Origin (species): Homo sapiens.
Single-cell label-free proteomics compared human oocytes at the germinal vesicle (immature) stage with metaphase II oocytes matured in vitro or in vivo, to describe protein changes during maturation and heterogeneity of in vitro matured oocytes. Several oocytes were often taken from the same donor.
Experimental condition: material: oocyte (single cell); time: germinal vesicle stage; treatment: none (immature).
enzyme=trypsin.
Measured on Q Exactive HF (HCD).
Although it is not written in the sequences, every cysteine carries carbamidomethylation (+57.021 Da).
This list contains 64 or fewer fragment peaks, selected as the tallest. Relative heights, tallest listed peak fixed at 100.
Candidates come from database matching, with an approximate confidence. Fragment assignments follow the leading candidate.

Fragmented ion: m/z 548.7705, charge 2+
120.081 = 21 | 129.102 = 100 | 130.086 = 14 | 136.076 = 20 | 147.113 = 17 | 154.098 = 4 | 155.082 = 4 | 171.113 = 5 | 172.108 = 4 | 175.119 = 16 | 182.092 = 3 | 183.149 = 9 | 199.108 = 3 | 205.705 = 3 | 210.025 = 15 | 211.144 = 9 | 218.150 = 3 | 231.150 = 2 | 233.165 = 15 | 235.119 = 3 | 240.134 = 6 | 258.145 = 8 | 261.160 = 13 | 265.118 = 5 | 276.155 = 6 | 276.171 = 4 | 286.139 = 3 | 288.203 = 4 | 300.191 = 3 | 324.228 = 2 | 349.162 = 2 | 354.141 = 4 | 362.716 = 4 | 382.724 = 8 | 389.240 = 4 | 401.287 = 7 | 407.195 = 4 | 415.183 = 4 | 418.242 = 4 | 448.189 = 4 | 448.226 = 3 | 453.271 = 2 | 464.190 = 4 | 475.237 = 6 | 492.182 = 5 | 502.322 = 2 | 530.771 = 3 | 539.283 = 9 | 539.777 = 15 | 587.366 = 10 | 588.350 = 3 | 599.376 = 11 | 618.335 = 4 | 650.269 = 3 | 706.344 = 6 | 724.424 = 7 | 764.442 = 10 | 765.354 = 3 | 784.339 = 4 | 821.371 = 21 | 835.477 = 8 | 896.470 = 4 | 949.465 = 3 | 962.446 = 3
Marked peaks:
- 120.081: imm. F
- 129.102: y1-H2O
- 130.086: y1-NH3
- 147.113: y1
- 258.145: y2-H2O
- 276.155: y2
- 276.171: b2
- 286.139: int(DGL)
- 407.195: y3
- 415.183: int(DGLE)
- 475.237: y8++
- 706.344: y6
- 949.465: y8
Ranked matches:
1. FKDGLEMEK (secure)
PTMs: none; Chemical formula: C48H77N11O16S; Mass error: -0.5 ppm; Cleavages seen: 6 of 8; From protein: Translationally-controlled tumor protein (TPT1, P13693); Residues: 163-171; Residues whose order the peaks leave open: G4-E6